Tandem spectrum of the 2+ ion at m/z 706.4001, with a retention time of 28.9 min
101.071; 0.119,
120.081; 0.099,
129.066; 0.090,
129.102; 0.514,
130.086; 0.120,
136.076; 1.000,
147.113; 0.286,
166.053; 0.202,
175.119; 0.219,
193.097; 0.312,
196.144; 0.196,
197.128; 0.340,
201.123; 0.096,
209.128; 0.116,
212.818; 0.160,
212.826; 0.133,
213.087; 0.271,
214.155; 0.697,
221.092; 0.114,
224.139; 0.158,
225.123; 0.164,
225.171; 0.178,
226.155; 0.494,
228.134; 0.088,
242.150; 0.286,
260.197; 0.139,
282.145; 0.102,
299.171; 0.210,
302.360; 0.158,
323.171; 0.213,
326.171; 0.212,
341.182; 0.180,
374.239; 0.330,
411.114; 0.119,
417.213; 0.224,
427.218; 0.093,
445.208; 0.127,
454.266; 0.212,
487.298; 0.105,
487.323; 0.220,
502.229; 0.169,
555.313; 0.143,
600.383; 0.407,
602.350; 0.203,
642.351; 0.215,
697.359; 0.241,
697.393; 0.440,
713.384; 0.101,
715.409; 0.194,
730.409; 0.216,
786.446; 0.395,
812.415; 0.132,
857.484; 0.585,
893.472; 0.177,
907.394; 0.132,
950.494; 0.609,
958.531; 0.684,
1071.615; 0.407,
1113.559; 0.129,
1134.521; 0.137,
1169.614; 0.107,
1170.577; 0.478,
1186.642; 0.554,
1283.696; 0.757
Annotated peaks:
* 175.119 = y1
* 487.298 = y5
* 600.383 = y6
* 715.409 = y7
* 786.446 = y8
* 857.484 = y9
* 958.531 = y10
* 1071.615 = y11
* 1186.642 = y12
* 1283.696 = y13
* 642.351 = y13++
* 226.155 = b2
* 341.182 = b3
* 454.266 = b4
* 555.313 = b5
* 697.393 = b7
* 812.415 = b8
* 1169.614 = y12-NH3
* 209.128 = b2-NH3
* 323.171 = b3-H2O
* 242.150 = int AAV
* 326.171 = int PDL
* 427.218 = int PDLT
Candidate peptides: {"KPDLTAADLAAAVR": "99%"}
Molecular formula: C61H106N18O20
Theoretical neutral mass: 1410.7831 Da
Residues the ladder does not order: A10-V13

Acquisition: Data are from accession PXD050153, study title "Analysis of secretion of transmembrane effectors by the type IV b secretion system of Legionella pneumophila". The origin of the sample is Legionella pneumophila. Proteolysis was carried out with trypsin. Spectra from Q Exactive, fragmentation method HCD.